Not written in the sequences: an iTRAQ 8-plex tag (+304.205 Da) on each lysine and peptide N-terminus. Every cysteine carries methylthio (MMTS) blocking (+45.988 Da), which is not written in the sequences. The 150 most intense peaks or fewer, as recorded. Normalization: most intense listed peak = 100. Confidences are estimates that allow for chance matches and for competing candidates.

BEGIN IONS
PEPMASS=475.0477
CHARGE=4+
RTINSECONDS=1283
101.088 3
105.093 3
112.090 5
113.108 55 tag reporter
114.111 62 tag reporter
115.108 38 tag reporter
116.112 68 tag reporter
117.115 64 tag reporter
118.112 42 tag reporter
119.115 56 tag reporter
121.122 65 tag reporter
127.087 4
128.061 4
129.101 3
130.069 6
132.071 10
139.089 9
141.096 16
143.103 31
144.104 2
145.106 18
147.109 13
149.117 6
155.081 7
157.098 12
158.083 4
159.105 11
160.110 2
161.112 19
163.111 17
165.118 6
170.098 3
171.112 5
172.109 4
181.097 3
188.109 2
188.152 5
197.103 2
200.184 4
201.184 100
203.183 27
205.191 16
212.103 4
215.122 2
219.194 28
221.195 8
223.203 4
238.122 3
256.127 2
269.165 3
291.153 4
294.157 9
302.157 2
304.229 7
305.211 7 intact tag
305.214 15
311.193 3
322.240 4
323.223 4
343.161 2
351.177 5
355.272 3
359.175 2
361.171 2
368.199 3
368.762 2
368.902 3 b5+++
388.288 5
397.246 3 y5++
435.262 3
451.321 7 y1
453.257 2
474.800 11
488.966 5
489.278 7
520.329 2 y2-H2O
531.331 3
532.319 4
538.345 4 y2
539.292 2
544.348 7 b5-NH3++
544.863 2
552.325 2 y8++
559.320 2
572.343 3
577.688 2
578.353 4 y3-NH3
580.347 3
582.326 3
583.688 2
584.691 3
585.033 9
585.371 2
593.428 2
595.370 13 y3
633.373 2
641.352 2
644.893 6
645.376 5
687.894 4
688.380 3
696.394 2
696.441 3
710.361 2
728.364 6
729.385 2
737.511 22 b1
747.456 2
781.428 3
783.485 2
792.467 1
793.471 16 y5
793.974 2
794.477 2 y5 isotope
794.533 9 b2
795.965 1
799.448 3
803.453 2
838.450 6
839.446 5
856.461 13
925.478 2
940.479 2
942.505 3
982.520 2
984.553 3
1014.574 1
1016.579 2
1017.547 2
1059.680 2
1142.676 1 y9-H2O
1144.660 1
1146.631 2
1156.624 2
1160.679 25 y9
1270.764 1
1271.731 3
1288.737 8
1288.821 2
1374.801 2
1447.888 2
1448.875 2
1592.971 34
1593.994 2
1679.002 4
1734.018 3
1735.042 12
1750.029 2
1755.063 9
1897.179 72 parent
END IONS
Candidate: KGPGRPTGSK, 90%
Monoisotopic mass: 1896.1673 Da
Matched intensity: 46%
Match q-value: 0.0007
Protein match: High mobility group protein B2 (HMGB2, P26583)
Organism: Homo sapiens
Precursor neutral mass: 1896.162 Da
Residues whose order the peaks leave open: P3-R5, P6-T7

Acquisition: Sample source (organism): Homo sapiens. Proteins were cut into peptides with trypsin. The instrument was TripleTOF 5600.